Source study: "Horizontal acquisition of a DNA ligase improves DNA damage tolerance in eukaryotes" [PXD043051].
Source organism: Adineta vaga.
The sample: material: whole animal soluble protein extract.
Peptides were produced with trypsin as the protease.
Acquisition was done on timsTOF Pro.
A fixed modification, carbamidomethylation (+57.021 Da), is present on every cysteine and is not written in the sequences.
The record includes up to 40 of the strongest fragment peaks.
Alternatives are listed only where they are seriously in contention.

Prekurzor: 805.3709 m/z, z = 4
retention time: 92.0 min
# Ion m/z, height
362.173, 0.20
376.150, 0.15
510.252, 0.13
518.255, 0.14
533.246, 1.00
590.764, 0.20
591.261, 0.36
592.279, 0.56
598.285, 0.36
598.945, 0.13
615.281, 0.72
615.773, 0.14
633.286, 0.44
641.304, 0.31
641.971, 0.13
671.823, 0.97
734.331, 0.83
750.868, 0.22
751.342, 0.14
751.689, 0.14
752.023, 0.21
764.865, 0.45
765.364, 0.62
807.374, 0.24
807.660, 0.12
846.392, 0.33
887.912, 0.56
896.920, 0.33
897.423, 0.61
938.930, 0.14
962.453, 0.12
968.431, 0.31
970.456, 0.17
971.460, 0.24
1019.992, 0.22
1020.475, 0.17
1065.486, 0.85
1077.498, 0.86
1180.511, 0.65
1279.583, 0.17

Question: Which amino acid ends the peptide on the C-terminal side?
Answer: Arginine, i.e. R.

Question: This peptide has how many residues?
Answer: 26 amino acid residues.

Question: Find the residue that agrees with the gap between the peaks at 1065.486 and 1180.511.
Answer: The difference is 115.025, which corresponds to aspartate (D), residue mass 115.027.

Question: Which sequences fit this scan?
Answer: QREHEATFTEIWYTFVDPYATDVDER (confidence 99%)

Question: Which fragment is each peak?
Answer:
y4 518.255
y5 633.286
y6 734.331
y8 968.431
y9 1065.486
y9²⁺ 533.246
y10 1180.511
y10²⁺ 590.764
y11 1279.583
y15²⁺ 938.930
b6 751.342
b10²⁺ 615.281
b11²⁺ 671.823
b12²⁺ 764.865
b12³⁺ 510.252
b13²⁺ 846.392
b14²⁺ 896.920
b14³⁺ 598.285
b15²⁺ 970.456
b16²⁺ 1019.992
b17²⁺ 1077.498
b14-H2O²⁺ 887.912
int(FVD) 362.173
int(DPY) 376.150
int(EIWY) 592.279
b12²⁺ M+1 765.364
b14²⁺ M+1 897.423

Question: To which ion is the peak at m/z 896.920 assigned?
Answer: The ion b14²⁺ accounts for m/z 896.920: the first 14 residues (QREHEATFTEIWYT), charge 2+.

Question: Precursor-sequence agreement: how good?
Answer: Theoretical m/z 805.3730; mass error -2.6 ppm.

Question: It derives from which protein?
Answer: Glycosyl hydrolase family 13 catalytic domain-containing protein (EDS130_LOCUS1055, A0A813N6P2, Adineta ricciae), residues 110 to 135; number of other genes with the same peptide: 2.